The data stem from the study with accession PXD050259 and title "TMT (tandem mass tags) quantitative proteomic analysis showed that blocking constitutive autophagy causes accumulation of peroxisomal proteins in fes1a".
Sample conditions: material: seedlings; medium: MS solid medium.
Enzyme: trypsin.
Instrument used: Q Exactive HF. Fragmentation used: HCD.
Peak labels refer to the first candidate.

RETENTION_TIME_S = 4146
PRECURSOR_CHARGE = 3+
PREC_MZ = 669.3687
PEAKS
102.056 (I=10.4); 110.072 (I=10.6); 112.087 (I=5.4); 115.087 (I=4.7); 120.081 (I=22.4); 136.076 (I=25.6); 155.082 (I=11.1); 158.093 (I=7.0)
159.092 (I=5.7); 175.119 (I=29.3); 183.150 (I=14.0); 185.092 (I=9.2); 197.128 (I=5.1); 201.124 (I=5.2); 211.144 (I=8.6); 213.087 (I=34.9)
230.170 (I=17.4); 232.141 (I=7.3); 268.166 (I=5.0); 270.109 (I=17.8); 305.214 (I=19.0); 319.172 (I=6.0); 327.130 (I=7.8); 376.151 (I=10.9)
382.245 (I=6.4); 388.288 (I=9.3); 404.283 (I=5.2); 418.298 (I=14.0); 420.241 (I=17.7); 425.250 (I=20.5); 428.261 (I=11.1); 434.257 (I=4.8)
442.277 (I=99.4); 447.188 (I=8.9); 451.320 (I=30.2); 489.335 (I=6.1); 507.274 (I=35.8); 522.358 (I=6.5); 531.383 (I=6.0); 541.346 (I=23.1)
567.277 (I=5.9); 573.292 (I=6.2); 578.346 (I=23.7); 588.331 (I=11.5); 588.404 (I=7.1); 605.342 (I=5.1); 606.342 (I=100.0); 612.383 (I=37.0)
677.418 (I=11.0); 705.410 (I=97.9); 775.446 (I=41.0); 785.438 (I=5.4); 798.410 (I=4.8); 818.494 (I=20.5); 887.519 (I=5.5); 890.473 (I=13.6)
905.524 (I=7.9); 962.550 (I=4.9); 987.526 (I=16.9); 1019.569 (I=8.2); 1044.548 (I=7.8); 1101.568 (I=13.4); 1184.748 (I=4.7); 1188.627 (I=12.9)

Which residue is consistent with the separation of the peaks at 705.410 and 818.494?
Observed difference: 113.084. Matching residue: leucine or isoleucine (L/I). Residue mass: 113.084.

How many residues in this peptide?
Length: 17 residues.

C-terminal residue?
R, arginine.

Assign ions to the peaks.
b3 (606.342), y4 (442.277), b4 (705.410), y7 (775.446), y6 (612.383), b2 (507.274), PD internal (213.087), y1 (175.119), Y immonium (136.076), a3 (578.346), y5 (541.346), y4-NH3 (425.250), b5 (818.494), whole tag (305.214), GPD internal (270.109), b1 (420.241), y9 (987.526), PL-CO internal (183.150), y8 (890.473), y11 (1101.568), b3-H2O (588.331), GP internal (155.082), a4 (677.418), PDY internal (376.151), PD-CO internal (185.092), PDYA internal (447.188), PL internal (211.144), b8 (1019.569), b6 (905.524), y10 (1044.548), GGPD internal (327.130), y2 (232.141), y1-NH3 (158.093), b6-H2O (887.519), R-NH3 immonium (112.087), LS internal (201.124), VP internal (197.128), AVP internal (268.166), b7 (962.550)

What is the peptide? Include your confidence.
1. [TMTpro]-DSVVLSGGPDYAVPLGR	confident

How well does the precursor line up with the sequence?
Calc. m/z 669.3674, error +1.9 ppm.